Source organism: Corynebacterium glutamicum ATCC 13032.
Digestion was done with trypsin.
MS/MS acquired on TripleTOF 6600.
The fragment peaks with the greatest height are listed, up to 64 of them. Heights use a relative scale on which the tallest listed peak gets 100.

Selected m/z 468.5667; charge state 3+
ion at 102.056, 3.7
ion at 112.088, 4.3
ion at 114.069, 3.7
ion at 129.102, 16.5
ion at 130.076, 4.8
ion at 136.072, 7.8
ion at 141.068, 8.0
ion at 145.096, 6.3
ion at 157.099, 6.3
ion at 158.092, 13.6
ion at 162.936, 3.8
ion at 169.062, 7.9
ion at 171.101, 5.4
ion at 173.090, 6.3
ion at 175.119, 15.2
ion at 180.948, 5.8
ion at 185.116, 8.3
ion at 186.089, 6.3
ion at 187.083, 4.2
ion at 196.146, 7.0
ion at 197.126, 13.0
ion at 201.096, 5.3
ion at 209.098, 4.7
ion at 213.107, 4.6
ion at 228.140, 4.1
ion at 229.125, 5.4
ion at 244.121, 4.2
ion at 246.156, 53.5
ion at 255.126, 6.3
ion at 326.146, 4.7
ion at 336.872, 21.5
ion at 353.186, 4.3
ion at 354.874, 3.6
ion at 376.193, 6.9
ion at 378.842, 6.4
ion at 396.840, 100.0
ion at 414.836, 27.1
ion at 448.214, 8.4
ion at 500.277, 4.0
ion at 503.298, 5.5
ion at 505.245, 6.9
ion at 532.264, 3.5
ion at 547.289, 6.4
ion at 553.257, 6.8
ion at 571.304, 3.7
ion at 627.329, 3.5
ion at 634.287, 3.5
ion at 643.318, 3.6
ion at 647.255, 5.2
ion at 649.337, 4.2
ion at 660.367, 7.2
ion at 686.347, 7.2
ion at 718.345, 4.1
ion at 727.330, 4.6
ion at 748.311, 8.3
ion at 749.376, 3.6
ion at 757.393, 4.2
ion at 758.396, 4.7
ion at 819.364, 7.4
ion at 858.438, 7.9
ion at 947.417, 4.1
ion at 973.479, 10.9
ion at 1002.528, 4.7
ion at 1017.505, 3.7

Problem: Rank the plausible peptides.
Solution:
1. ANDTADRIVSDAR: 0.99

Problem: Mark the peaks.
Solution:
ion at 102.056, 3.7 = n/a
ion at 112.088, 4.3 = imm. R-NH3
ion at 114.069, 3.7 = n/a
ion at 129.102, 16.5 = n/a
ion at 130.076, 4.8 = n/a
ion at 136.072, 7.8 = n/a
ion at 141.068, 8.0 = n/a
ion at 145.096, 6.3 = n/a
ion at 157.099, 6.3 = n/a
ion at 158.092, 13.6 = a2
ion at 162.936, 3.8 = n/a
ion at 169.062, 7.9 = b2-NH3
ion at 171.101, 5.4 = n/a
ion at 173.090, 6.3 = n/a
ion at 175.119, 15.2 = y1
ion at 180.948, 5.8 = n/a
ion at 185.116, 8.3 = n/a
ion at 186.089, 6.3 = b2
ion at 187.083, 4.2 = n/a
ion at 196.146, 7.0 = n/a
ion at 197.126, 13.0 = n/a
ion at 201.096, 5.3 = n/a
ion at 209.098, 4.7 = n/a
ion at 213.107, 4.6 = n/a
ion at 228.140, 4.1 = n/a
ion at 229.125, 5.4 = y2-NH3
ion at 244.121, 4.2 = n/a
ion at 246.156, 53.5 = y2
ion at 255.126, 6.3 = n/a
ion at 326.146, 4.7 = n/a
ion at 336.872, 21.5 = n/a
ion at 353.186, 4.3 = n/a
ion at 354.874, 3.6 = n/a
ion at 376.193, 6.9 = n/a
ion at 378.842, 6.4 = n/a
ion at 396.840, 100.0 = n/a
ion at 414.836, 27.1 = n/a
ion at 448.214, 8.4 = y4
ion at 500.277, 4.0 = n/a
ion at 503.298, 5.5 = n/a
ion at 505.245, 6.9 = n/a
ion at 532.264, 3.5 = n/a
ion at 547.289, 6.4 = y5
ion at 553.257, 6.8 = n/a
ion at 571.304, 3.7 = n/a
ion at 627.329, 3.5 = n/a
ion at 634.287, 3.5 = n/a
ion at 643.318, 3.6 = n/a
ion at 647.255, 5.2 = n/a
ion at 649.337, 4.2 = n/a
ion at 660.367, 7.2 = y6
ion at 686.347, 7.2 = n/a
ion at 718.345, 4.1 = n/a
ion at 727.330, 4.6 = n/a
ion at 748.311, 8.3 = n/a
ion at 749.376, 3.6 = n/a
ion at 757.393, 4.2 = n/a
ion at 758.396, 4.7 = n/a
ion at 819.364, 7.4 = n/a
ion at 858.438, 7.9 = n/a
ion at 947.417, 4.1 = n/a
ion at 973.479, 10.9 = n/a
ion at 1002.528, 4.7 = y9
ion at 1017.505, 3.7 = n/a

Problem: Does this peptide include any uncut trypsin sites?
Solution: 1, located after R7.

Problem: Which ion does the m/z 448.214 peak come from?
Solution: For m/z 448.214, the assignment is y4: the last 4 residues (SDAR), charge 1+.

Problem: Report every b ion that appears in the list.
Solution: b2.